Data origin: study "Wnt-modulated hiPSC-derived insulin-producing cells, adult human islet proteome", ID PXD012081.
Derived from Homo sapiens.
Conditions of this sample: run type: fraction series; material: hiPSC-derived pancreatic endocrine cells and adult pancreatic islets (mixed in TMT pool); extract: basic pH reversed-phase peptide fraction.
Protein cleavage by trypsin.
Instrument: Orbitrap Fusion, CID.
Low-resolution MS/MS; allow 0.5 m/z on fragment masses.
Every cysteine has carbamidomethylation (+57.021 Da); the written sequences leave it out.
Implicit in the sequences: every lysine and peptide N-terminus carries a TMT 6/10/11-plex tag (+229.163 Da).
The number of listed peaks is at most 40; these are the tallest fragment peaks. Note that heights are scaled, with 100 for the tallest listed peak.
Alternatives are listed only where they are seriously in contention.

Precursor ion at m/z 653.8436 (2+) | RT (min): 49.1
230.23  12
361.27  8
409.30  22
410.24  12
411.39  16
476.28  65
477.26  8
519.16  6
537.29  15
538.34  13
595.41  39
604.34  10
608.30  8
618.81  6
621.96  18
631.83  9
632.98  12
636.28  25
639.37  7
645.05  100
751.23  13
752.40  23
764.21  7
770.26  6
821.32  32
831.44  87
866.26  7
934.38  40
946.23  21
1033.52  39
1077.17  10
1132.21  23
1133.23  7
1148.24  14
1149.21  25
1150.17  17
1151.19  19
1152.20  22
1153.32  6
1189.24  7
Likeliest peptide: MDCQGLVVR
P(correct): 0.99
Modified residues: only the fixed ones | Molecular formula: C51[13C]4H96N15[15N]O16S2 | Precursor error: -0.7 ppm | Intensity explained: 50% | Bonds covered: 7 of 8 | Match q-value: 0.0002 | Taxon: Homo sapiens | Measured neutral mass: 1305.673 Da | Stretches of unproven order: V8-R9
Matched peaks: 361.27 [b1], 476.28 [b2], 477.26 [b2 M+1], 608.30 [a3], 636.28 [b3], 645.05 [p-H2O++], 764.21 [b4], 821.32 [b5], 831.44 [y7], 934.38 [b6], 1033.52 [b7]